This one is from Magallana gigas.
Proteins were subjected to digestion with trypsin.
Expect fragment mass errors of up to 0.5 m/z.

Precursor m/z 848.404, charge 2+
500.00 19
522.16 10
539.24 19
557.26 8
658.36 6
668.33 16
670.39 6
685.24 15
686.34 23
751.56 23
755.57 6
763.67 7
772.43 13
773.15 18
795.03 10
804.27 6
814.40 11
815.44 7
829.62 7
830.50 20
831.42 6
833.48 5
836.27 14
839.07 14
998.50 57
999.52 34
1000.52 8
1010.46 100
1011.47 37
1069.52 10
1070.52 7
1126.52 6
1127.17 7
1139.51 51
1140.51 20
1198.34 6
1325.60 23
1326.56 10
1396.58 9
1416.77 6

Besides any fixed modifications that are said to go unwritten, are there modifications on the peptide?
No reportable modification.

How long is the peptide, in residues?
14 residues in total.

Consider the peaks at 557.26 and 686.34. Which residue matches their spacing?
A difference of 129.08 is observed; it matches glutamate (E), residue mass 129.04.

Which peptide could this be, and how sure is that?
EGIAWEPVEYFNNK, 0.99

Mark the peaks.
1010.46 = y8; 1139.51 = y9; 1325.60 = y10; 686.34 = b6; 1140.51 = y9 13C; 539.24 = b5-H2O; 668.33 = b6-H2O or y5-NH3; 685.24 = y5; 814.40 = y6; 522.16 = y4; 1326.56 = y10 13C; 1396.58 = y11; 557.26 = b5; 815.44 = y6 13C; 755.57 = y12++; 658.36 = a6

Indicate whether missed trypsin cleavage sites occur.
It has none.

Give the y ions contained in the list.
y4, y5, y6, y8, y9, y10, y11 and y12.